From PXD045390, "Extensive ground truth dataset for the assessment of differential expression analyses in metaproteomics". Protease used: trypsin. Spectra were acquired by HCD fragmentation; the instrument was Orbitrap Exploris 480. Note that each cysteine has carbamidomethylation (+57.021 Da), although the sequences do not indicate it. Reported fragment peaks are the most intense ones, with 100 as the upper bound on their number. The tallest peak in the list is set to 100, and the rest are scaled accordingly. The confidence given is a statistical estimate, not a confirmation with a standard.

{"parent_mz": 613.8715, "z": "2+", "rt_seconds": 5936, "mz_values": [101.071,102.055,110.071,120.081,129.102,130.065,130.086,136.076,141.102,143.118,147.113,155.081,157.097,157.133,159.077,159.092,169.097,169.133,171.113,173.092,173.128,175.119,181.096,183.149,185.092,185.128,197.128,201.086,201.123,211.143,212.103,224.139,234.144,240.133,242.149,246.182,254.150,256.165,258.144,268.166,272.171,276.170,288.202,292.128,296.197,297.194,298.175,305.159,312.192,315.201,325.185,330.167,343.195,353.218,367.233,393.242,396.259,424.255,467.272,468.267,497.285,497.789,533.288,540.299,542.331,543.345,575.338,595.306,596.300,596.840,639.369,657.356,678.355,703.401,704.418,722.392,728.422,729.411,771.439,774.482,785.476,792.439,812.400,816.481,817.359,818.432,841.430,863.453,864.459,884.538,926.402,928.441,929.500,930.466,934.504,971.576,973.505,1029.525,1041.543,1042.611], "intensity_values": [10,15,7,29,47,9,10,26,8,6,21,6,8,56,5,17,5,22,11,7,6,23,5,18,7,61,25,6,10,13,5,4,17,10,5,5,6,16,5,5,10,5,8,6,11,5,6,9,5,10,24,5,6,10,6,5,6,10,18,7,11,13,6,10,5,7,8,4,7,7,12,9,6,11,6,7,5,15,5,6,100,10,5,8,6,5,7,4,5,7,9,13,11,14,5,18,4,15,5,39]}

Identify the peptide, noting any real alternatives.
ALASVPITLDVK
Match confidence: firm, 99%

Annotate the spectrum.
  147.113 y1+ +K
  246.182 y2+ +V
  575.338 y5+ +TLD
  785.476 y7+ +PI
  393.242 y7++
  884.538 y8+ +V
  971.576 y9+ +S
  1042.611 y10+ +A
  185.128 b2+ +AL
  256.165 b3+ +A
  343.195 b4+ +S
  129.102 y1-H2O+
  130.086 y1-NH3+
  325.185 b4-H2O+
  424.255 b5-H2O+
  157.133 a2+
  240.133 internal-ASV-H2O
  258.144 internal-ASV
  312.192 internal-PIT
  330.167 internal-TLD
  540.299 internal-PITLD
  639.369 internal-PITLDV
Looks chimeric with: RPVNPIDAAEALFKPAK/3 at m/z 613.02, with y3+ 315.201, b4+ 467.272, y7+ 774.482, b7+ 792.439, b9+ 934.504